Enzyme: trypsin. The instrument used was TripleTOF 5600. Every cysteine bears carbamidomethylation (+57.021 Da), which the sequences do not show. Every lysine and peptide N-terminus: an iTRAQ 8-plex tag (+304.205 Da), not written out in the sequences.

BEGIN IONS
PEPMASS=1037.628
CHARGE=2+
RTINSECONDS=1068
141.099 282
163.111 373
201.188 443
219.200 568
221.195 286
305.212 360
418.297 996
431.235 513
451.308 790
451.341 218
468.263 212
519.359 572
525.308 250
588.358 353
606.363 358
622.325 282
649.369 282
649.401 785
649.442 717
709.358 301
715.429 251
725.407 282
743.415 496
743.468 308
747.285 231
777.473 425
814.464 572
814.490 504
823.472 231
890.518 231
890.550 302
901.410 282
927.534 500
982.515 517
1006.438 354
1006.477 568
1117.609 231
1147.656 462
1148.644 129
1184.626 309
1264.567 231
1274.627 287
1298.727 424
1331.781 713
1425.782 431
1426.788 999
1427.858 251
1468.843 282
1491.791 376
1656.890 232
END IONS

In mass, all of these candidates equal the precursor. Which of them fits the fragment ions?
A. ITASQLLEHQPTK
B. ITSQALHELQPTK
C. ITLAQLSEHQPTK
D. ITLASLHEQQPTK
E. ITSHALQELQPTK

Choice E, ITSHALQELQPTK.

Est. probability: 99%
Assignments: b1 (418.297) | y1 (451.308) | y3 (649.401) | y9 (1331.781) | b5 (814.464) | b6 (927.534) | y7 (1147.656) | b10 (1425.782) | y4 (777.473) | tag ion (305.212) | b3 (606.363) | b3-H2O (588.358) | y5 (890.550) | b9(2+) (649.369) | b4-H2O (725.407) | y10 (1468.843) | y12 (1656.890)